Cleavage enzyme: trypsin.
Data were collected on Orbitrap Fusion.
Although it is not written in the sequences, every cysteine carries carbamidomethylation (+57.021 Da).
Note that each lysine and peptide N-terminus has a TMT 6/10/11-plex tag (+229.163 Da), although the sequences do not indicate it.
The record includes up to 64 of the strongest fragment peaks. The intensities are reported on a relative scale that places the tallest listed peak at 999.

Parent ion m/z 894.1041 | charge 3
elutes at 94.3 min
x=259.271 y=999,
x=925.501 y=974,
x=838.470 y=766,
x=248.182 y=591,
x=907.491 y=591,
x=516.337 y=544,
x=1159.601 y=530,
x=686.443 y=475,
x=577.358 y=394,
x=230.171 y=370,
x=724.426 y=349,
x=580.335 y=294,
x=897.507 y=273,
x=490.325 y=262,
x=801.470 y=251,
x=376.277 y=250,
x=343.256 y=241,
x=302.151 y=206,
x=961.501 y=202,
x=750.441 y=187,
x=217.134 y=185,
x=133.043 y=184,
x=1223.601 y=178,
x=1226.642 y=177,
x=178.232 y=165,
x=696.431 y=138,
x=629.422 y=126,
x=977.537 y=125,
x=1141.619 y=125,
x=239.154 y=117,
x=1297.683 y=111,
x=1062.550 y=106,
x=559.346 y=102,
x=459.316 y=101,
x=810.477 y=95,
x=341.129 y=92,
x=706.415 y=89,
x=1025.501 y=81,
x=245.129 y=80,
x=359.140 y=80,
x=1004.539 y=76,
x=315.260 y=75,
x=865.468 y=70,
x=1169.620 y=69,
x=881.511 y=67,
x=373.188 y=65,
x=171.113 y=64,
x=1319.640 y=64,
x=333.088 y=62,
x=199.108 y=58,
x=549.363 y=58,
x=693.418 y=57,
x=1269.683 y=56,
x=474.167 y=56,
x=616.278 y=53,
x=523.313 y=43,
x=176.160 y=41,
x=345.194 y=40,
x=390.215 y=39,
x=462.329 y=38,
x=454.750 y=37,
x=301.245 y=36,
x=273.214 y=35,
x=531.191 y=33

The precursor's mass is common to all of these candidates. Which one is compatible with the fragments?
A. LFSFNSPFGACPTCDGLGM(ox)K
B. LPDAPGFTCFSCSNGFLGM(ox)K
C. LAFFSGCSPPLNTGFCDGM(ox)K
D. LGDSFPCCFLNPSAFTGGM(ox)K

LFSFNSPFGACPTCDGLGM(ox)K, candidate A.

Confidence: almost certain
Annotated peaks:
y1: 376.28
y2: 523.31
y3: 580.34
y4: 693.42
y5: 750.44
y6: 865.47
y7: 1025.50
y9: 1223.60
b1: 343.26
b2: 490.33
b3: 577.36
b4: 724.43
b5: 838.47
b6: 925.50
b8: 1169.62
b9: 1226.64
b10: 1297.68
y2-CH4SO: 459.32
y3-CH4SO: 516.34
y4-CH4SO: 629.42
y5-CH4SO: 686.44
y6-CH4SO: 801.47
y7-CH4SO: 961.50
y8-CH4SO: 1062.55
y9-CH4SO: 1159.60
y10-CH4SO: 1319.64
b3-H2O: 559.35
b4-H2O: 706.42
b6-H2O: 907.49
b7-H2O: 1004.54
a1: 315.26
a2: 462.33
a3: 549.36
a4: 696.43
a5: 810.48
a6: 897.51
a10: 1269.68
int. GL: 171.11
int. PT: 199.11
int. PF-CO: 217.13
int. PF: 245.13
int. PFG: 302.15
int. CDG: 333.09
int. CPT-H2O: 341.13
int. CPT: 359.14
int. PFGA: 373.19
int. PTCD: 474.17
int. PTCDG: 531.19
imm C(cam): 133.04
cleaved tag: 230.17